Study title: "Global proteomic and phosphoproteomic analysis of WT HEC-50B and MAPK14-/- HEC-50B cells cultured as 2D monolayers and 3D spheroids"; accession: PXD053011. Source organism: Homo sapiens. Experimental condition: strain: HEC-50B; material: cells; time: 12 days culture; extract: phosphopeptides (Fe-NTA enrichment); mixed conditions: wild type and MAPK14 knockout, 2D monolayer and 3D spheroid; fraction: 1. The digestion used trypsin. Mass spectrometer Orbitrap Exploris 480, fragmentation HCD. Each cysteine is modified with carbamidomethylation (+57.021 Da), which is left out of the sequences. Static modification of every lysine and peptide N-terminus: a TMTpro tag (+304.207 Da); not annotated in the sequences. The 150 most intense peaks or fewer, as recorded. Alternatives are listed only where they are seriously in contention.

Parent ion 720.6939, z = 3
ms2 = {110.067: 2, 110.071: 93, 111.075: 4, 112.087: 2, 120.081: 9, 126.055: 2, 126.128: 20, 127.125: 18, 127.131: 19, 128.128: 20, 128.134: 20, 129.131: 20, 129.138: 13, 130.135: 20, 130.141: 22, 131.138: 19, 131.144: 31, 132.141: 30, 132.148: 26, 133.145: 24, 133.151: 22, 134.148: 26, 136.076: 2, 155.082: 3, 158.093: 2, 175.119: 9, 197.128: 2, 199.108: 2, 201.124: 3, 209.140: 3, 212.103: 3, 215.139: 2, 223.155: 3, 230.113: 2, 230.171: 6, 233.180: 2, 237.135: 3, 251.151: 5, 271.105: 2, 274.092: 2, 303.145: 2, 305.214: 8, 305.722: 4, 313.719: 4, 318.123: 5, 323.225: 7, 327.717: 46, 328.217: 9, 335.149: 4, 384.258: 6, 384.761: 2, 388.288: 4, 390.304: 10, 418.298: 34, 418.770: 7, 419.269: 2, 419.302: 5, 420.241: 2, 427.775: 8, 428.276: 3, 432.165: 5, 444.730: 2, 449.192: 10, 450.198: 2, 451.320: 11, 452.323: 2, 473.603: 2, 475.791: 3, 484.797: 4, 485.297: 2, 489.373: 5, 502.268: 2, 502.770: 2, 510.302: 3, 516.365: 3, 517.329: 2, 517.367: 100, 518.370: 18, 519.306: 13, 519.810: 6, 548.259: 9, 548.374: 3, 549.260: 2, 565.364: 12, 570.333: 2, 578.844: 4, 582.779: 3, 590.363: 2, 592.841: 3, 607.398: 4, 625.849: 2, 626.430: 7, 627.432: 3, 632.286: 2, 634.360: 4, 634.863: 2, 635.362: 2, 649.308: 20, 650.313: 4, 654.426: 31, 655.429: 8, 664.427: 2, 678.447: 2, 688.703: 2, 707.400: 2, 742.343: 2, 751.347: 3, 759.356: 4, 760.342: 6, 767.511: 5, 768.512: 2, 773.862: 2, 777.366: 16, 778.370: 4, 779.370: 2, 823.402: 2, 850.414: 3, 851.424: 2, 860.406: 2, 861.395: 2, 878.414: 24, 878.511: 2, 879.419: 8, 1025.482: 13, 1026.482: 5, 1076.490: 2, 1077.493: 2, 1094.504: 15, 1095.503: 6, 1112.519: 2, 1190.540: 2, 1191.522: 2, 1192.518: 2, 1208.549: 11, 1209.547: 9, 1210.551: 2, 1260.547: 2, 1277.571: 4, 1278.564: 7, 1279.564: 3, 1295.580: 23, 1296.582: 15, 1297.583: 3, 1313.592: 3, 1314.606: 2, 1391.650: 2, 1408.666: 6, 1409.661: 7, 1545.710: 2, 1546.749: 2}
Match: IVHLSNS[Phospho]FTQTVNCR (0.85); IVHLS[Phospho]NSFTQTVNCR (0.10)
Positional isomers that this scan does not fully resolve.
Modified residues: phosphorylation on S7 | Formula: C83[13C]7H148N25[15N]2O30PS | Cleavages seen: 14 of 14 | Protein match: Phosphatidylinositol 4-kinase type 2-beta (PI4K2B, Q8TCG2) | Taxon: Homo sapiens | Precursor neutral mass: 2159.060 Da
Annotated peaks under the best match: b2 (517.367) | immonium H (110.071) | b3^2 (327.717) | b1 (418.298) | reporter (131.144) | b3 (654.426) | reporter (132.141) | reporter (132.148) | reporter (134.148) | reporter (133.145) | y7 (878.414) | y11-H3PO4 (1295.580) | reporter (133.151) | reporter (130.141) | reporter (130.135) | reporter (128.128) | reporter (129.131) | reporter (126.128) | reporter (128.134) | y5 (649.308) | reporter (127.131) | reporter (131.138) | reporter (127.125) | b2 13C (518.370) | y6 (777.366) | y11-H3PO4 13C (1296.582) | y9-H3PO4 (1094.504) | reporter (129.138) | b7-H3PO4^2 (519.306) | y8 (1025.482) | y10-H3PO4 (1208.549) | a1 (390.304) | y3 (449.192) | y10-H3PO4 13C (1209.547) | y4 (548.259) | b3^2 13C (328.217) | y1 (175.119) | immonium F (120.081) | intact tag (305.214) | y7 13C (879.419) | b3 13C (655.429) | b5^2 (427.775) | a3 (626.430) | b5-H2O^2 (418.770) | y12-H3PO4 13C (1409.661) | y12-H3PO4 (1408.666) | b4^2 (384.258) | y6-NH3 (760.342) | b7-H3PO4^2 13C (519.810) | y9-H3PO4 13C (1095.503) | b1 13C (419.302) | y3-NH3 (432.165) | b4 (767.511) | y8 13C (1026.482) | a2 (489.373) | y2-NH3 (318.123) | int HL (251.151) | immonium H 13C (111.075) | y2 (335.149) | b6^2 (484.797) | y5 13C (650.313) | y6 13C (778.370) | y6-H2O (759.356) | b5^2 13C (428.276) | y11-H3PO4 13C2 (1297.583) | int VH (237.135) | b6-H2O^2 (475.791) | b8-H3PO4^2 (592.841) | a3 13C (627.432) | int HL-CO (223.155) | int VH-CO (209.140) | int LS (201.124) | int TQ-H2O (212.103) | y1-NH3 (158.093) | b4 13C (768.512) | b5-H2O^2 13C (419.269) | y7-H2O (860.406) | immonium R-NH3 (112.087) | b10-H3PO4^2 (707.400) | y4 13C (549.260) | y5-NH3 (632.286) | y3 13C (450.198) | y10-H3PO4 13C2 (1210.551) | y7-NH3 (861.395) | y13-H3PO4 (1545.710) | b6^2 13C (485.297) | y6 13C2 (779.370) | int TQ (230.113) | b4^2 13C (384.761)